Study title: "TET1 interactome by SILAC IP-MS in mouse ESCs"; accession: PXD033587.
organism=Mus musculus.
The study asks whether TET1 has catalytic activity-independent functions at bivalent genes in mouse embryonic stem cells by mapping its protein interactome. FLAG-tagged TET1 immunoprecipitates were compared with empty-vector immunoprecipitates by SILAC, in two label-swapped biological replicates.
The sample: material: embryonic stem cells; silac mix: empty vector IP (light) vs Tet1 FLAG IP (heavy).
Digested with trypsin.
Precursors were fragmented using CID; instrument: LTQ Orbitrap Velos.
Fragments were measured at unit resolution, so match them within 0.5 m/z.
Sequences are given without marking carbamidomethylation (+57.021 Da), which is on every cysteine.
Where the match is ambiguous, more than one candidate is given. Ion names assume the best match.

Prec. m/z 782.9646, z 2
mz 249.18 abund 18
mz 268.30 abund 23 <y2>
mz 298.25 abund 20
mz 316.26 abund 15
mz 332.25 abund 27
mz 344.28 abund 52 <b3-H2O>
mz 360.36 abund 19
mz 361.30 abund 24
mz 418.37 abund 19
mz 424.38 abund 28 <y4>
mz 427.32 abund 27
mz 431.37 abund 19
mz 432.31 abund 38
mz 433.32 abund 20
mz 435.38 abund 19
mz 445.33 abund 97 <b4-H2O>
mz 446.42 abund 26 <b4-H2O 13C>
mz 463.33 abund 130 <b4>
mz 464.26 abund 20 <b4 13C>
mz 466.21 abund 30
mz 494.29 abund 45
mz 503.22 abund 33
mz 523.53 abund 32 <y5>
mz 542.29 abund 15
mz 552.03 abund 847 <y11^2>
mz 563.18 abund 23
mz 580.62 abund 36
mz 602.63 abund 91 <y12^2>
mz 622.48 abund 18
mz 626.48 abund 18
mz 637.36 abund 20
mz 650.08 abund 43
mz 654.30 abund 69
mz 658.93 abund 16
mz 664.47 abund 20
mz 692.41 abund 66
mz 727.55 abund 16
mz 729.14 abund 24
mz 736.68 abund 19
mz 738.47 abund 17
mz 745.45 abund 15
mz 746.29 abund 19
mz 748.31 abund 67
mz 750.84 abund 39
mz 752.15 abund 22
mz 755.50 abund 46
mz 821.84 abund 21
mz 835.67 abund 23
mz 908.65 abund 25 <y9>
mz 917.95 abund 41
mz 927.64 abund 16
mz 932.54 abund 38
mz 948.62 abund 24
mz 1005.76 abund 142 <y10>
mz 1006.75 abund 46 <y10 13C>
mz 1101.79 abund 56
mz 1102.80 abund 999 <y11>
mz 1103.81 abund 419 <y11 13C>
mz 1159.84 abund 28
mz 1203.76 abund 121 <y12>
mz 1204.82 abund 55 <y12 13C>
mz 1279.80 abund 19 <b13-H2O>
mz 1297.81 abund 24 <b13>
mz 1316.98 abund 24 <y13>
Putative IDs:
* FTITPPSAQVVGVLK[Label:13C(6)15N(2)]: 0.99
Chemical formula: C67[13C]6H121N15[15N]2O20 | Precursor error: +2.0 ppm | Source protein: F-actin-capping protein subunit alpha-1 (Capza1, P47753) | Organism: Mus musculus | Observed mass: 1563.915 Da